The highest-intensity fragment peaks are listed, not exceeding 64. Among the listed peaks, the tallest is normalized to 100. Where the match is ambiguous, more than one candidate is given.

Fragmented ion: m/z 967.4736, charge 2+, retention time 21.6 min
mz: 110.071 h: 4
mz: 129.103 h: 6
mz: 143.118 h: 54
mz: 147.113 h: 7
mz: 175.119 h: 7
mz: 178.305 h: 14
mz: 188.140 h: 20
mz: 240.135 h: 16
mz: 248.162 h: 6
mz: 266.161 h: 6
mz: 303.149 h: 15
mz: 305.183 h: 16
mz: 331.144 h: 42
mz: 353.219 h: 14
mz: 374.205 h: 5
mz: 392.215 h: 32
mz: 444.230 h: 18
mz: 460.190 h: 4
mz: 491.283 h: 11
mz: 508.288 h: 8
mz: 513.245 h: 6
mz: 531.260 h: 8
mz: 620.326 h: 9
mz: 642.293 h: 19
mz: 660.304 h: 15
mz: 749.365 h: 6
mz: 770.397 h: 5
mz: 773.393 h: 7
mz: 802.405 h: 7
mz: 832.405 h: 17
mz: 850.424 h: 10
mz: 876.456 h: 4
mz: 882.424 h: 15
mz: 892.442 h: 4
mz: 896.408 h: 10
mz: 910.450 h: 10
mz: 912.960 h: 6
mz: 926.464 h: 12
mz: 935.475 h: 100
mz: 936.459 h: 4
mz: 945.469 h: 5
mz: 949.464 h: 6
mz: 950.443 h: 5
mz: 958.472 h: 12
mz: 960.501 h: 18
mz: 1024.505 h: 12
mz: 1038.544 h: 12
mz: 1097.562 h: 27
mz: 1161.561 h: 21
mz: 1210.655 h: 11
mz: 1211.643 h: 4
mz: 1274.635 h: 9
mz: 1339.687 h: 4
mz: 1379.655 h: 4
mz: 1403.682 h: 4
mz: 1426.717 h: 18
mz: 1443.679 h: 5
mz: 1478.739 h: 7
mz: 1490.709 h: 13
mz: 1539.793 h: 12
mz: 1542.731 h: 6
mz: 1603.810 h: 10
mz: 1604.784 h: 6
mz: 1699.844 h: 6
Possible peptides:
1) [+57.0215]-LC[+57.0215]LSEIHKM[+15.9949]EEVSGTK: high, 85%
2) something unlisted: very low, 15%
Elemental formula: C80H136N22O29S2 | Cleavages seen: 15 of 15 | Measured neutral mass: 1932.933 Da
Marked peaks: 147.113 [y1]; 248.162 [y2]; 305.183 [y3]; 392.215 [y4]; 491.283 [y5]; 620.326 [y6]; 749.365 [y7]; 896.408 [y8]; 1024.505 [y9]; 1161.561 [y10]; 1274.635 [y11]; 1403.682 [y12]; 1490.709 [y13]; 1603.810 [y14]; 802.405 [y14^2]; 882.424 [y15^2]; 331.144 [b2]; 444.230 [b3]; 531.260 [b4]; 660.304 [b5]; 773.393 [b6]; 910.450 [b7]; 1038.544 [b8]; 1443.679 [b11]; 1542.731 [b12]; 129.103 [y1-18]; 374.205 [y4-18]; 832.405 [y8-64]; 960.501 [y9-64]; 1097.562 [y10-64]; 1210.655 [y11-64]; 1339.687 [y12-64]; 1426.717 [y13-64]; 1699.844 [y15-64]; 850.424 [y15-64^2]; 513.245 [b4-18]; 642.293 [b5-18]; 892.442 [b7-18]; 1478.739 [b12-64]; 143.118 [a1]; 303.149 [a2]; 935.475 [precursor-64^2]; 958.472 [precursor-18^2]; 266.161 [int(HK)]; 508.288 [int(EIHK)]; 110.071 [Imm-H]

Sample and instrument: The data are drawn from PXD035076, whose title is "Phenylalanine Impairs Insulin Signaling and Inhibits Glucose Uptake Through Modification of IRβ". Source organism: Homo sapiens. The study asks whether phenylalanine impairs insulin signalling by modifying the insulin receptor. FLAG-tagged insulin receptor was expressed in HepG2 cells grown without or with methyl-phenylalanine, immunoprecipitated and analysed by LC-MS/MS to detect phenylalanylation of lysine 1057/1079 of the receptor beta chain. Experimental condition: strain: HepG2; material: cells; genotype: ectopic expression of FLAG-tagged insulin receptor; extract: anti-FLAG immunoprecipitation of insulin receptor, on-bead trypsin digest. Digestion was done with trypsin. MS instrument: Orbitrap Fusion Lumos | fragmentation: HCD.